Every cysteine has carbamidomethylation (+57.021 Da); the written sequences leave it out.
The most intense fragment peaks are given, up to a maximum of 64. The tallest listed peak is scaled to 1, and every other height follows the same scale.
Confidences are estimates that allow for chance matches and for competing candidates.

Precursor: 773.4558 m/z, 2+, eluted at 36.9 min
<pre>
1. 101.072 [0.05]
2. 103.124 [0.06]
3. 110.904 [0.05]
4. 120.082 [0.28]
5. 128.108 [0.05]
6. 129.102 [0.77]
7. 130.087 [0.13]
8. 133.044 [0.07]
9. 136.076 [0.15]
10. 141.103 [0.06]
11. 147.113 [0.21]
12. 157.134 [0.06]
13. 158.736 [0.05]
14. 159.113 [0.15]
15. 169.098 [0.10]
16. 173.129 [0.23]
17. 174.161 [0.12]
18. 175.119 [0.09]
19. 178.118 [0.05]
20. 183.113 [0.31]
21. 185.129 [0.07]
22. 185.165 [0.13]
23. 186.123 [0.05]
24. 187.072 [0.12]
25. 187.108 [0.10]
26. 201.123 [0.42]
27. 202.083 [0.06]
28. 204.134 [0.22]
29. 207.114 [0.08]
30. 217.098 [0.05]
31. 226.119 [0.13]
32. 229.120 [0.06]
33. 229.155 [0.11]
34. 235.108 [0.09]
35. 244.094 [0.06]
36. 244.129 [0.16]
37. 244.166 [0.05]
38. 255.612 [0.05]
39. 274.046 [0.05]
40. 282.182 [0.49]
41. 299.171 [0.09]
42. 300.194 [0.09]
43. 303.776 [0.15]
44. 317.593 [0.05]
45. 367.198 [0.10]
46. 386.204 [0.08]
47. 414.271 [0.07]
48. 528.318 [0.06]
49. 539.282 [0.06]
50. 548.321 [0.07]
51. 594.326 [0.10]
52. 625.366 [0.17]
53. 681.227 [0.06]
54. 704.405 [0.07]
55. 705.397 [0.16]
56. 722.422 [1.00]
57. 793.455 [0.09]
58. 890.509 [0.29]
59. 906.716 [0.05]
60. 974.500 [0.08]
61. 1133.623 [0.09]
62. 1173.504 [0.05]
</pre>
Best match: VTVIDKPAPPNGPLK
Reliability: 99%
Alternatives: none close
Elemental formula: C71H120N18O20
Monoisotopic mass: 1544.8926 Da
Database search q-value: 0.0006
Identified fragments: 722.422 (y7); 129.102 (y1-H2O); 282.182 (b3-H2O); 201.123 (b2); 183.113 (b2-H2O); 890.509 (y9); 173.129 (a2); 147.113 (y1); 625.366 (y6); 705.397 (y7-NH3); 244.129 (internal DK); 130.087 (y1-NH3); 169.098 (internal PA); 300.194 (b3); 793.455 (y8); 1133.623 (y11); 414.271 (y4); 229.120 (internal ID); 528.318 (y5); 141.103 (internal PA-CO)

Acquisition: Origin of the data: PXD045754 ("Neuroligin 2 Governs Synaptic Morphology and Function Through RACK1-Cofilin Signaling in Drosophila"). The sample analysed here came from Drosophila melanogaster. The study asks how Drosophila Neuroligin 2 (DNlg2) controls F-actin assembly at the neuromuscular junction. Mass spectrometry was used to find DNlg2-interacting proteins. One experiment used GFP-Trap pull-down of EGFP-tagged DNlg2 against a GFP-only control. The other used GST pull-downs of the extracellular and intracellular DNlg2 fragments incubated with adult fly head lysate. The sample: extract: affinity pull-down. Digested with trypsin. The mass spectrometer used was Q Exactive, with HCD as the fragmentation method.